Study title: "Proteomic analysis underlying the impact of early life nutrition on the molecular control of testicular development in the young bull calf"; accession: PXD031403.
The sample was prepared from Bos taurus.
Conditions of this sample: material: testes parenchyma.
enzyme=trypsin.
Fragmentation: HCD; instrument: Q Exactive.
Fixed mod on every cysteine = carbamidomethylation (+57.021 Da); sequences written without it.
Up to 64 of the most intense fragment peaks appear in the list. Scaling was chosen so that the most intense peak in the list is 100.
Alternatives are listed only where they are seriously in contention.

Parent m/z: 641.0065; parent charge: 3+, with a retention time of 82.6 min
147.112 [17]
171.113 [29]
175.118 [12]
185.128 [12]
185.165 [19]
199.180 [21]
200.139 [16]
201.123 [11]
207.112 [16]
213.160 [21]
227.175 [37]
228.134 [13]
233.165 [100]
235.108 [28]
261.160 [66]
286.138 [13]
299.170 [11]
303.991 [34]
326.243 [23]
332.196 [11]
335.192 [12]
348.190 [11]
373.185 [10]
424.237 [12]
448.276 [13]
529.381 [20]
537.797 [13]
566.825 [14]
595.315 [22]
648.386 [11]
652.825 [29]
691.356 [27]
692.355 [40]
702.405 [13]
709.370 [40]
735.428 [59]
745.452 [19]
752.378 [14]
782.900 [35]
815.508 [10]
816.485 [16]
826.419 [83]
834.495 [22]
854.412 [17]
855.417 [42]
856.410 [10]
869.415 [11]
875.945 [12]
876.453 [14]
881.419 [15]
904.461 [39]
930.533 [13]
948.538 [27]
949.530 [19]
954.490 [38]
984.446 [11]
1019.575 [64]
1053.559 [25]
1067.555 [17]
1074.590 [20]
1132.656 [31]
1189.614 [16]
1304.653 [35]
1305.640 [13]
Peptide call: IGVSFIDDGSNATDLLRK (99%)
PTMs: none
Chemical formula: C83H137N23O29
Measured neutral mass: 1919.998 Da
Peak assignments:
147.112 [17] <y(1)>
171.113 [29] <b(2)>
175.118 [12] <n/a>
185.128 [12] <n/a>
185.165 [19] <n/a>
199.180 [21] <n/a>
200.139 [16] <y(3)-17(2+)>
201.123 [11] <n/a>
207.112 [16] <n/a>
213.160 [21] <n/a>
227.175 [37] <n/a>
228.134 [13] <n/a>
233.165 [100] <n/a>
235.108 [28] <n/a>
261.160 [66] <n/a>
286.138 [13] <n/a>
299.170 [11] <n/a>
303.991 [34] <n/a>
326.243 [23] <n/a>
332.196 [11] <n/a>
335.192 [12] <n/a>
348.190 [11] <internal-SFI>
373.185 [10] <n/a>
424.237 [12] <n/a>
448.276 [13] <n/a>
529.381 [20] <y(4)>
537.797 [13] <y(10)(2+)>
566.825 [14] <n/a>
595.315 [22] <y(11)(2+)>
648.386 [11] <n/a>
652.825 [29] <y(12)(2+)>
691.356 [27] <n/a>
692.355 [40] <n/a>
702.405 [13] <n/a>
709.370 [40] <y(13)(2+)>
735.428 [59] <n/a>
745.452 [19] <y(6)>
752.378 [14] <n/a>
782.900 [35] <y(14)(2+)>
815.508 [10] <n/a>
816.485 [16] <y(7)>
826.419 [83] <y(15)(2+)>
834.495 [22] <n/a>
854.412 [17] <n/a>
855.417 [42] <n/a>
856.410 [10] <n/a>
869.415 [11] <n/a>
875.945 [12] <y(16)(2+)>
876.453 [14] <y(16)(2+) isotope>
881.419 [15] <n/a>
904.461 [39] <y(17)(2+)>
930.533 [13] <y(8)>
948.538 [27] <n/a>
949.530 [19] <n/a>
954.490 [38] <n/a>
984.446 [11] <n/a>
1019.575 [64] <n/a>
1053.559 [25] <n/a>
1067.555 [17] <n/a>
1074.590 [20] <y(10)>
1132.656 [31] <n/a>
1189.614 [16] <y(11)>
1304.653 [35] <y(12)>
1305.640 [13] <n/a>
Likely co-fragmented peptide: FLANVSTVLTSK (2+), giving b(2) (261.160), b(3) (332.196), y(3) (335.192), y(4) (448.276), y(7) (735.428), y(8) (834.495), y(9) (948.538), y(10) (1019.575), y(11) (1132.656)